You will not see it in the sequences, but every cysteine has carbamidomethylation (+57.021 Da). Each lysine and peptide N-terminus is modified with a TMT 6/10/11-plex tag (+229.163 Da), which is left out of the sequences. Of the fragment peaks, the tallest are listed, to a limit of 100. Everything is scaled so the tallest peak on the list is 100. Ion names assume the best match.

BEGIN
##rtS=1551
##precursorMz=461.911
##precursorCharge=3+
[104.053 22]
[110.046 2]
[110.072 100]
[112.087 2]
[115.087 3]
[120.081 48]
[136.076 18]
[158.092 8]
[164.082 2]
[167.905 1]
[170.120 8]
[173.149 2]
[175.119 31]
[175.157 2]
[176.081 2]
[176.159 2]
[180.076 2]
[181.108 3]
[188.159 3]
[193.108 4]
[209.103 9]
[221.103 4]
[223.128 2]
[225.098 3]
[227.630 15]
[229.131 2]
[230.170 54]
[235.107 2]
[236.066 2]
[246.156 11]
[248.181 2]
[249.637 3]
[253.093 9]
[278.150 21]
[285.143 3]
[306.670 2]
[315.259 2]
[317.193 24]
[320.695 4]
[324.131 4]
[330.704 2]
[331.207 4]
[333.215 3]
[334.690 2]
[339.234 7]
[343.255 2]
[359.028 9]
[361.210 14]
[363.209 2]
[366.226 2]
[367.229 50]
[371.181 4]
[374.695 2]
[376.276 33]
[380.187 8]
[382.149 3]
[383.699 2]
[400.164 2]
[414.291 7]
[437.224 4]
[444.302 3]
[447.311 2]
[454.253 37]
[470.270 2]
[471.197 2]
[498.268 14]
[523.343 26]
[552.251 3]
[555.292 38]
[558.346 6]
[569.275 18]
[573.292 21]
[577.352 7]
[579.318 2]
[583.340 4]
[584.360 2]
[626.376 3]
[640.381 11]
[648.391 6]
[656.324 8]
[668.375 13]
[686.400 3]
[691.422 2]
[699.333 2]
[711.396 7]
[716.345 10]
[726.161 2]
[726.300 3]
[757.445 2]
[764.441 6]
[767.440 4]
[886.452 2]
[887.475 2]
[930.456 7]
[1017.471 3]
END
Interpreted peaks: 175.119 is y1 | 246.156 is y2 | 317.193 is y3 | 454.253 is y4 | 227.630 is y4^2 | 569.275 is y5 | 285.143 is y5^2 | 716.345 is y6 | 886.452 is y8 | 367.229 is b1 | 498.268 is b2 | 249.637 is b2^2 | 555.292 is b3 | 278.150 is b3^2 | 668.375 is b4 | 334.690 is b4^2 | 158.092 is y1-NH3 | 229.131 is y2-NH3 | 437.224 is y4-NH3 | 552.251 is y5-NH3 | 339.234 is a1 | 470.270 is a2 | 640.381 is a4 | 181.108 is int HA-CO | 209.103 is int HA | 225.098 is int DH-CO | 253.093 is int DH | 324.131 is int DHA | 400.164 is int FDH | 471.197 is int FDHA | 104.053 is Imm-M | 110.072 is Imm-H | 112.087 is Imm-R-NH3 | 120.081 is Imm-F | 230.170 is cleaved tag
Call: HMGLFDHAAR (99%)
Modifications: only the fixed ones; Formula: C58[13C]4H95N18[15N]O15S; Backbone bonds with an ion: 9 of 9; Source protein: Isocitrate dehydrogenase [NAD] subunit alpha, mitochondrial (IDH3A, P50213); Protein positions: 317-326; Organism: Homo sapiens; Precursor neutral mass: 1382.711 Da; Residues the ladder does not order: none

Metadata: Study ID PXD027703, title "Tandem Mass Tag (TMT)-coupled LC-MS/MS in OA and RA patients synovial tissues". The sample was sourced from Homo sapiens. The proteins were cleaved with trypsin. Acquired on Q Exactive with HCD.